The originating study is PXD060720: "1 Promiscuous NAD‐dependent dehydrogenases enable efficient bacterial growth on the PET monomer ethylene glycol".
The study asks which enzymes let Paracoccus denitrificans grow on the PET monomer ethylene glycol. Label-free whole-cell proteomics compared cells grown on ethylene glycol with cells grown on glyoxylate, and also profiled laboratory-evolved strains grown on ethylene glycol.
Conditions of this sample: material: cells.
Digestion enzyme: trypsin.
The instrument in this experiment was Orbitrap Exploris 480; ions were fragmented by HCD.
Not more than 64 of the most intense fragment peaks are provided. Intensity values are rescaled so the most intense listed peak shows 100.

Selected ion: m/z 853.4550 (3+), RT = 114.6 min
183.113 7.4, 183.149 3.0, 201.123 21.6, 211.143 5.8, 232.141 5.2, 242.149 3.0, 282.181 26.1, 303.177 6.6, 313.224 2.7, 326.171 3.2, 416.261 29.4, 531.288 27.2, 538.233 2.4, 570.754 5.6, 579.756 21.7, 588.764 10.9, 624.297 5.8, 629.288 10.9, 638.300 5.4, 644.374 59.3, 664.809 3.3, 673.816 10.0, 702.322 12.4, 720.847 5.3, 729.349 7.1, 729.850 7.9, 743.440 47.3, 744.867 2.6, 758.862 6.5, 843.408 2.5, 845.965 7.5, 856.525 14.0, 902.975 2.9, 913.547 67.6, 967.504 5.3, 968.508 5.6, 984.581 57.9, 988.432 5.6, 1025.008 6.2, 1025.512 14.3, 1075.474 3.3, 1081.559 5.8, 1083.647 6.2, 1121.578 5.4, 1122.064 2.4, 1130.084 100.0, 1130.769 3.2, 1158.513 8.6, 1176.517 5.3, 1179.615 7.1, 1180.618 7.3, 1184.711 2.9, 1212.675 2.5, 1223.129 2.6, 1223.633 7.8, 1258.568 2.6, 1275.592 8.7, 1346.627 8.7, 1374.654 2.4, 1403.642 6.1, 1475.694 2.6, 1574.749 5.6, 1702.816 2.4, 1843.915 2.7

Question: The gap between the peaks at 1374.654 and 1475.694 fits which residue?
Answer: Gap of 101.040 observed, consistent with residue mass 101.048 for threonine (T).

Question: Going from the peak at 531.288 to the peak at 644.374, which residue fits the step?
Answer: The gap comes to 113.086. The residue that fits is leucine or isoleucine (L/I), residue mass 113.084.

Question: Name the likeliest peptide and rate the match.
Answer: LSVPLDEDRDFSTVAGLVLDLAGR
Certainty: 99%
Close rivals: none

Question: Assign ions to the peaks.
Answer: [(183.113, "b2-H2O"), (183.149, "PL-CO internal"), (201.123, "b2"), (211.143, "PL internal"), (232.141, "y2"), (242.149, "AGL internal"), (282.181, "b3-H2O"), (303.177, "y3"), (326.171, "PLD internal"), (416.261, "y4"), (531.288, "y5"), (644.374, "y6"), (729.349, "b13-H2O++"), (729.850, "b13-NH3++"), (743.440, "y7"), (843.408, "b16-NH3++"), (856.525, "y8"), (902.975, "y17++"), (913.547, "y9"), (967.504, "y18++"), (984.581, "y10"), (1025.008, "y19++"), (1025.512, "b9"), (1081.559, "y20++"), (1083.647, "y11"), (1121.578, "y21-NH3++"), (1130.084, "y21++"), (1179.615, "y22++"), (1184.711, "y12"), (1223.129, "y23++"), (1374.654, "b12"), (1475.694, "b13"), (1574.749, "b14"), (1702.816, "b16")]

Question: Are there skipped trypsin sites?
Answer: 1 skipped, after R9.

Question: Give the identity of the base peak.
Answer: The ion y21++ accounts for m/z 1130.084: the last 21 residues (PLDEDRDFSTVAGLVLDLAGR), charge 2+.

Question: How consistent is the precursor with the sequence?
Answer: By calculation the m/z is 853.4535, which means an error of +1.7 ppm.

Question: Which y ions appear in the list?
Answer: y2, y3, y4, y5, y6, y7, y8, y9, y10, y11, y12, y17, y18, y19, y20, y21, y22 and y23.